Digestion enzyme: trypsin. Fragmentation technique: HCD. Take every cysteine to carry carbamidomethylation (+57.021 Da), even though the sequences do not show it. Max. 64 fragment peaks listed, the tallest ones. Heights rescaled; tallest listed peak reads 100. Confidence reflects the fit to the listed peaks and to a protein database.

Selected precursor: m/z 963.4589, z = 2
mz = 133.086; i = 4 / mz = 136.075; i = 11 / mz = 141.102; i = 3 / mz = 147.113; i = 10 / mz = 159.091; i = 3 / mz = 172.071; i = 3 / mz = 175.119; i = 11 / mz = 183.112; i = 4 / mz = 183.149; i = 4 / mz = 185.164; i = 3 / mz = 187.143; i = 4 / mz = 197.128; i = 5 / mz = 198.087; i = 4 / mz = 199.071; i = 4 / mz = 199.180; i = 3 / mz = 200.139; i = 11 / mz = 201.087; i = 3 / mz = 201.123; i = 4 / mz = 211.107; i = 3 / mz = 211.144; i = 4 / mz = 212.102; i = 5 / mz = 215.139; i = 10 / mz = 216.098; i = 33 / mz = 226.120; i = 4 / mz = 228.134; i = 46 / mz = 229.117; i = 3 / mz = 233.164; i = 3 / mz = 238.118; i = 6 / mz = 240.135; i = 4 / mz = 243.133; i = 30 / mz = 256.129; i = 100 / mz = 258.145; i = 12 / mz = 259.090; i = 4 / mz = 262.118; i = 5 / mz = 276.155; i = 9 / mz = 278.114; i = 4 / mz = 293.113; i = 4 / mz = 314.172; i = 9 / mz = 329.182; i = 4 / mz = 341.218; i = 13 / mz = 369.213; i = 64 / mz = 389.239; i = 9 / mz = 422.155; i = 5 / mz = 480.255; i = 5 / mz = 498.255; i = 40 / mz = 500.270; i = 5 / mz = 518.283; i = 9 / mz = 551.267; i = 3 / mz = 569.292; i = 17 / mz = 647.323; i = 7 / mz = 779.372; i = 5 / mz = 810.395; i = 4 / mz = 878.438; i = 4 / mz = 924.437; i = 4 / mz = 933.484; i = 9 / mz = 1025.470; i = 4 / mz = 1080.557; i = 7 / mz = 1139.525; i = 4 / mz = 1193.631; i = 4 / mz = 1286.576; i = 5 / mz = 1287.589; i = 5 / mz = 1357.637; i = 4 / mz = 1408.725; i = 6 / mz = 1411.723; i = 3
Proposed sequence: (fo)-NILEAAFNTNYEEIEK, 90%
Modified residues: formylation on the N-terminus | Elemental formula: C85H128N20O31 | Precursor error: -1.1 ppm | Bond coverage: 14 of 15 | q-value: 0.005 | Observed mass: 1924.903 Da | Order taken from the database: N1-I2
What each peak is: [(256.129, "b2+"), (369.213, "b3+"), (228.134, "a2+"), (498.255, "b4+"), (216.098, "int NT"), (243.133, "int LE"), (569.292, "b5+"), (341.218, "a3+"), (258.145, "y2-H2O+"), (136.075, "Y immonium"), (147.113, "y1+"), (215.139, "int LE-CO"), (389.239, "y3+"), (518.283, "y4+"), (276.155, "y2+"), (314.172, "int LEA"), (647.323, "y5+"), (238.118, "b2-H2O+"), (262.118, "int FN"), (1287.589, "y10+ isotope"), (422.155, "int YEE"), (1286.576, "y10+"), (500.270, "y4-H2O+"), (924.437, "y7+"), (259.090, "int EE"), (1025.470, "y8+"), (198.087, "int NT-H2O"), (1357.637, "y11+"), (810.395, "y6+"), (293.113, "int YE"), (1139.525, "y9+"), (278.114, "int NY"), (201.087, "int EA")]